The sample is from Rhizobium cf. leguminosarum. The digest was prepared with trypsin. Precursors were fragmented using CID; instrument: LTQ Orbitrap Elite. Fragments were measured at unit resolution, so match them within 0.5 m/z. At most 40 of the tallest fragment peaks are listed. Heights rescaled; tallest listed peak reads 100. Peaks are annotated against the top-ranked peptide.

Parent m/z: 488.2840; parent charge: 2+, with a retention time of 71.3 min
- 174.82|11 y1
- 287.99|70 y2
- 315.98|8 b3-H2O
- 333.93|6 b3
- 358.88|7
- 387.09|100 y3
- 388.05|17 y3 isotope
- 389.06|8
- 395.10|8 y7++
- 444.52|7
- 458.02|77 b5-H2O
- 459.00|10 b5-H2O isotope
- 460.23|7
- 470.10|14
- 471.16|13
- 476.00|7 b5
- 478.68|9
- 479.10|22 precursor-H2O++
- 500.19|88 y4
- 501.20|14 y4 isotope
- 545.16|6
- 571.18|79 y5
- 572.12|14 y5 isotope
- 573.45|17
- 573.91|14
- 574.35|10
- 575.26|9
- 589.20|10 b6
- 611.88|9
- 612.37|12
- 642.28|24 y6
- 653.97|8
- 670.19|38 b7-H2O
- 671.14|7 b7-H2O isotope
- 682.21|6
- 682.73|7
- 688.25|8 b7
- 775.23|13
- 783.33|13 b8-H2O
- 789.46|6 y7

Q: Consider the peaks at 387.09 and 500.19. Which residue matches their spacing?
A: The step is 113.10; leucine or isoleucine (L/I) has residue mass 113.08 and matches it.

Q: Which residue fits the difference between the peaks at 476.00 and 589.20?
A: The peaks are 113.20 apart, matching leucine or isoleucine (L/I) with residue mass 113.08.

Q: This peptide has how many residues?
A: 9 residues in total.

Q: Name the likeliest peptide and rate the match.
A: EGFAALVLR
Probability correct: 99%
Next best: none